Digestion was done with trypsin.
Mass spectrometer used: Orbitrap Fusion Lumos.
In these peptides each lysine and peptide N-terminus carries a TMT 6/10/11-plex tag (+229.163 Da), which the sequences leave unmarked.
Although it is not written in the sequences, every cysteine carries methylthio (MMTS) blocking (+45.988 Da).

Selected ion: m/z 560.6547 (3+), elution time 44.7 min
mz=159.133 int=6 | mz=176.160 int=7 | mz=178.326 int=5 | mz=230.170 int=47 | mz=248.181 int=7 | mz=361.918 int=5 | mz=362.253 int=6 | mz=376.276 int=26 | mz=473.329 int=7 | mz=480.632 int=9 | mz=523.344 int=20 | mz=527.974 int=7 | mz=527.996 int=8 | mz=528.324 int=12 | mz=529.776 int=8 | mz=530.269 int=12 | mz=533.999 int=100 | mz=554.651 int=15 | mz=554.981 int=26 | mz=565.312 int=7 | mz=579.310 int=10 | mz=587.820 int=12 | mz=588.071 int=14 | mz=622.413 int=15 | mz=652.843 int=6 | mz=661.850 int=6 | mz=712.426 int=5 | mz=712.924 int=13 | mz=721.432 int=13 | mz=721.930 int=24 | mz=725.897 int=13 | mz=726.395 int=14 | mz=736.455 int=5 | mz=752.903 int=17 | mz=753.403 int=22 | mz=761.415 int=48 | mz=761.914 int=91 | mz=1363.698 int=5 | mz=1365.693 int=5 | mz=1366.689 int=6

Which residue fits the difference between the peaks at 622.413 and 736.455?
Gap: 114.042 | Match: asparagine (N) | Residue mass: 114.043

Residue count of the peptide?
Peptide length = 7 residues.

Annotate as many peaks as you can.
230.17: whole tag, 376.28: y1, 523.34: y2, 528.00: precursor-H3PO4^3, 529.78: b4^2, 554.65: precursor-H2O^3, 554.98: precursor-NH3^3, 579.31: b5^2, 622.41: y3, 652.84: b6^2, 736.46: y4

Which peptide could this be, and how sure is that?
- NY[Phospho]KNVFK 0.99

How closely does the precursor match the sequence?
Taking 560.6545 as the calculated m/z, the error equals +0.4 ppm.

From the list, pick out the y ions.
y1, y2, y3 and y4.

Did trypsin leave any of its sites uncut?
1 missed, following K3.

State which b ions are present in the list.
b4, b5 and b6.